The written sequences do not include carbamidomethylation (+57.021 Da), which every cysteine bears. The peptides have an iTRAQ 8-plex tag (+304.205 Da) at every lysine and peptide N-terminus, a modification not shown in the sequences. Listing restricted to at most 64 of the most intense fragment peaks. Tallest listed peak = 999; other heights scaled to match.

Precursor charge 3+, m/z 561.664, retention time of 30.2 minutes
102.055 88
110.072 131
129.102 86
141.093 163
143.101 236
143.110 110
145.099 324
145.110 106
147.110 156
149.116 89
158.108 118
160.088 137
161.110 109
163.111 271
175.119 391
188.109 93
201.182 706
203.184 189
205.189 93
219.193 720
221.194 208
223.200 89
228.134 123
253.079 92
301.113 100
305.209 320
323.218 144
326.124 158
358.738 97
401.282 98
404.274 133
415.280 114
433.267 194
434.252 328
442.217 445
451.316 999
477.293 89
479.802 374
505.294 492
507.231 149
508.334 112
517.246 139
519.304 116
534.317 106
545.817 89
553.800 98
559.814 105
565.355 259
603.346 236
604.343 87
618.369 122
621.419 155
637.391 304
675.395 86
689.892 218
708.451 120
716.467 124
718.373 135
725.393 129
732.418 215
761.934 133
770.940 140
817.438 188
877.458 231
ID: RLAALECGGK
ID confidence: secure, 99%
Molecular formula: C58[13C]14H127N21[15N]2O20S
Calculated mass: 1681.9759 Da
Backbone bonds with an ion: 7 of 9
Protein: Elongation factor 1-delta protein (C7M84_015318, A0A3R7LWV0)
Protein positions: 190-199
Species: Penaeus vannamei
Precursor neutral mass: 1681.970 Da
Order taken from the database: R1-A3
Peak labels: [(451.316, "y1"), (508.334, "y2"), (565.355, "y3"), (725.393, "y4"), (323.218, "b3++"), (716.467, "b4"), (358.738, "b4++"), (415.280, "b5++"), (479.802, "b6++"), (559.814, "b7++"), (102.055, "immonium E"), (305.209, "tag ion")]

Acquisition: Sample: Penaeus vannamei. Conditions of this sample: material: hepatopancreas; treatment: white spot syndrome virus infection; time: 12 h post infection. Enzyme used for proteolysis: trypsin. Note that the instrument was Q Exactive HF.